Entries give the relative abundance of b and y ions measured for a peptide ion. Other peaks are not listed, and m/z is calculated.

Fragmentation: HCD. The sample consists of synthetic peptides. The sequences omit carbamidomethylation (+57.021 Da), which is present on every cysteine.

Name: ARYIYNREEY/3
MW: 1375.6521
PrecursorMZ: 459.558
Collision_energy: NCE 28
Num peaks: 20
182.081 27 y1
196.108 1 b3^2
228.146 5 b2
252.650 1 b4^2
311.124 1 y2
334.182 1 b5^2
391.203 15 b6^2
391.209 15 b3
437.190 1 y6^2
440.166 1 y3
469.254 11 b7^2
504.293 49 b4
533.775 20 b8^2
596.267 9 y4
598.296 100 b9^2
653.315 1 y9^2
667.356 7 b5
710.310 35 y5
781.399 1 b6
873.374 13 y6

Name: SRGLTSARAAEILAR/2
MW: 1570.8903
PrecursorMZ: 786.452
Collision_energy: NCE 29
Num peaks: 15
175.119 100 y1
244.140 14 b2
246.156 8 y2
301.162 5 b3
359.240 6 y3
472.324 42 y4
550.794 7 b11^2
663.878 11 b13^2
664.886 22 y13^2
699.397 45 b14^2
743.441 35 y7
829.464 7 b8
1100.581 21 b11
1328.765 8 y13
1397.786 16 b14

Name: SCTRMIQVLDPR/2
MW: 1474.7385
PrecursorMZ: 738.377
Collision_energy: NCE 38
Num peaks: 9
175.119 23 y1
248.070 2 b2
272.172 100 y2
505.219 3 b4
749.343 2 b6
877.402 1 b7
976.470 2 b8
1089.554 1 b9
1204.581 37 b10